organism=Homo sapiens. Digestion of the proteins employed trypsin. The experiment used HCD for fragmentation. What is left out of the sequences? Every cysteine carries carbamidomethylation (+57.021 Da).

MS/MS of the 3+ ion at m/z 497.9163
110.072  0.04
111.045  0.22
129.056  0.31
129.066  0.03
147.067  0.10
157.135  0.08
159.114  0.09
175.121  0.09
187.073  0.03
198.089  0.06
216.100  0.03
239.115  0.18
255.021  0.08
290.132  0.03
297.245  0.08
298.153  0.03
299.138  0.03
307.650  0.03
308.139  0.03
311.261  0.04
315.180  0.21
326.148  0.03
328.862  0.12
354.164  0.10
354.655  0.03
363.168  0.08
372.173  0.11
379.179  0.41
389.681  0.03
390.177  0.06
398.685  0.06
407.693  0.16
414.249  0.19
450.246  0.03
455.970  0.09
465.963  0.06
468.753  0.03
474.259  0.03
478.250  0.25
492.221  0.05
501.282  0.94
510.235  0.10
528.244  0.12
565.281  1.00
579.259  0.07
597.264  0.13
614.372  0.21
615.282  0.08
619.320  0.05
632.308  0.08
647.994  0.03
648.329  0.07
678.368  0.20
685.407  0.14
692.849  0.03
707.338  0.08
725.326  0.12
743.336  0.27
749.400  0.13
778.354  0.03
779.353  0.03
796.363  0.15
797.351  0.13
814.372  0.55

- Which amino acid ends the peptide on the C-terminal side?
  Arginine (R).

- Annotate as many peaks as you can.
  y(1) 175.121
y(3) 379.179
y(4) 478.250
y(5) 565.281
y(6) 678.368
y(7) 749.400
b(2) 239.115
b(3) 326.148
b(5) 528.244
b(6) 615.282
b(6)²⁺ 308.139
b(7) 743.336
b(7)²⁺ 372.173
b(8) 814.372
b(8)²⁺ 407.693
y(3)-CH4SO 315.180
y(4)-CH4SO 414.249
y(5)-CH4SO 501.282
y(7)-CH4SO 685.407
b(5)-H2O 510.235
b(6)-H2O 597.264
b(6)-H2O²⁺ 299.138
b(7)-H2O 725.326
b(7)-H2O²⁺ 363.168
b(8)-H2O 796.363
b(8)-NH3 797.351
b(8)-H2O²⁺ 398.685
a(3) 298.153
int. SQ-H2O 198.089
int. SQ 216.100
imm H 110.072

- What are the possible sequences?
  THSTTSQAISVGM(ox)R
Est. probability: 99%

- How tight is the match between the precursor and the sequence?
  theoretical_mz=497.9122; error=+8.3 ppm.

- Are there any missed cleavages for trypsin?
  No missed cleavages.

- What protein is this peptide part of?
  Zinc phosphodiesterase ELAC protein 2 (ELAC2, Q9BQ52), residues 701 to 714.

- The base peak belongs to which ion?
  m/z 565.281 = y(5); the last 5 residues (SVGMR), charge 1+.